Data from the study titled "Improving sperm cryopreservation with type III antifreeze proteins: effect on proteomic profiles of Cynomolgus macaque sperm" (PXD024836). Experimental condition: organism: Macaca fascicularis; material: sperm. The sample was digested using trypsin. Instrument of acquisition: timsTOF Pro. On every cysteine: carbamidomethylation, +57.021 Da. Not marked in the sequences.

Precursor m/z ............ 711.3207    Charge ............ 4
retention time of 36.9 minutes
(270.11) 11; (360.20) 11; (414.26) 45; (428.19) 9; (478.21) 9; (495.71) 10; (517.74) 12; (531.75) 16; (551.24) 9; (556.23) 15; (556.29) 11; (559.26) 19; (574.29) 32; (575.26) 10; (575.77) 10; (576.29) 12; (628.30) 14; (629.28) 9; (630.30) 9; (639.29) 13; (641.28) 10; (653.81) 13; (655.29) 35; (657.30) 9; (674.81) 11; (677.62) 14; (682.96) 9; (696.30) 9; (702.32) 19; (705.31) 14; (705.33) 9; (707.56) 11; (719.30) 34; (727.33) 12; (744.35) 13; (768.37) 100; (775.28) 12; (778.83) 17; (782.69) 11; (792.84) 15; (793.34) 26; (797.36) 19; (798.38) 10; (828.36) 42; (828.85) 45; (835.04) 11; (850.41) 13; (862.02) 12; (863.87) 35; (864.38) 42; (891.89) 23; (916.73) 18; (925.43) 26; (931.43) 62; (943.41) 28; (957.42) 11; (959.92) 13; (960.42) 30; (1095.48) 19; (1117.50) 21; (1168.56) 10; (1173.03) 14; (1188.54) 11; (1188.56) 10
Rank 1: PNGASAGVAAQHSQCFAAWYGHCPGLK
Match confidence: 0.90
Modified residues: only the fixed ones
Precursor mass error: -11.5 ppm
Cleavages seen: 11 of 26
Measured neutral mass: 2841.254 Da
Residues whose order the peaks leave open: P1-A4, S5-A6, G7-A10, H12-F16, G21-H22, P24-K27
What each peak is: 414.26 -> y4, 428.19 -> int. CPGL, 559.26 -> y9(2+), 574.29 -> y5, 630.30 -> y11(2+), 682.96 -> y17(3+), 768.37 -> y7, 835.04 -> y23(3+), 931.43 -> y8, 959.92 -> y16(2+), 960.42 -> y16(2+) M+1, 1117.50 -> y9, 1173.03 -> y21(2+), 1188.56 -> y10